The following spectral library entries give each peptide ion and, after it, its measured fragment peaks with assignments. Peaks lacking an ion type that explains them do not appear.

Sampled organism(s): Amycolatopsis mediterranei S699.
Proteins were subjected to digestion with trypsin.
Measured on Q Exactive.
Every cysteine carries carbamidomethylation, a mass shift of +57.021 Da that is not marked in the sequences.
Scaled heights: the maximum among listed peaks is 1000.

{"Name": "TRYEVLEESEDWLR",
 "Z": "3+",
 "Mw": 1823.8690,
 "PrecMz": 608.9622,
 "mz": [175.12, 474.28, 550.26, 589.30, 621.33, 649.33, 718.35, 762.41, 805.38, 891.45, 934.42, 1063.46],
 "intensity": [292, 455, 427, 500, 154, 1000, 512, 674, 764, 287, 529, 206],
 "annotation": ["y1", "y3", "b4", "y4", "a5", "b5", "y5", "b6", "y6", "b7", "y7", "y8"]}
Match confidence: 0.99

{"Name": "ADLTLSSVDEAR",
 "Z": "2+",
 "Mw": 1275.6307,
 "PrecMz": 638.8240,
 "mz": [158.09, 159.08, 175.12, 187.07, 187.14, 197.13, 201.12, 215.14, 246.16, 272.16, 300.15, 312.15, 316.11, 330.17, 375.20, 383.19, 401.20, 490.23, 496.28, 589.29, 676.33, 745.35, 763.36, 858.43, 876.44, 977.49, 1090.57],
 "intensity": [24, 94, 177, 152, 125, 83, 72, 145, 106, 77, 123, 73, 61, 25, 128, 303, 173, 68, 66, 122, 274, 28, 1000, 25, 516, 375, 30],
 "annotation": ["y1-NH3", "a2", "y1", "b2", "int(LT-CO)", "int(LT-H2O)", "int(LS)", "int(LT)", "y2", "a3", "b3", "int(DLT-H2O)", "int(DEA)", "int(DLT)", "y3", "b4-H2O", "b4", "y4", "b5-H2O", "y5", "y6", "y7-H2O", "y7", "y8-H2O", "y8", "y9", "y10"]}
Match confidence: 0.99

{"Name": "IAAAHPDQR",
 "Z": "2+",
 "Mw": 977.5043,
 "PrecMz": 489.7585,
 "mz": [70.07, 84.04, 86.10, 110.07, 112.09, 157.13, 158.09, 175.12, 185.13, 209.10, 213.09, 256.16, 280.14, 303.18, 326.66, 350.15, 351.18, 397.70, 433.22, 436.26, 464.26, 515.26, 676.34, 723.35, 794.38],
 "intensity": [283, 295, 1000, 353, 38, 184, 46, 547, 275, 106, 50, 180, 96, 905, 218, 41, 52, 115, 247, 141, 121, 738, 108, 178, 184],
 "annotation": ["immonium P", "immonium Q-NH3", "immonium L/I", "immonium H", "immonium R-NH3", "a2", "y1-NH3", "y1", "b2", "int(AH)", "int(PD)", "b3", "int(AAH)", "y2", "y5(2+)", "int(HPD)", "int(AAAH)", "y7(2+)", "y8(2+)", "a5", "b5", "y4", "b7", "y6", "y7"]}
Match confidence: 0.99

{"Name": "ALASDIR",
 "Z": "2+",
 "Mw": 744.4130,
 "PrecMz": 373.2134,
 "mz": [86.10, 88.04, 112.09, 157.13, 158.09, 175.12, 185.13, 271.18, 274.10, 288.20, 403.23, 490.26, 543.29, 561.30],
 "intensity": [1000, 33, 12, 772, 38, 213, 246, 25, 11, 613, 33, 100, 29, 450],
 "annotation": ["immonium L/I", "immonium D", "immonium R-NH3", "a2", "y1-NH3", "y1", "b2", "y2-NH3", "int(ASD)", "y2", "y3", "y4", "y5-H2O", "y5"]}
Match confidence: 0.98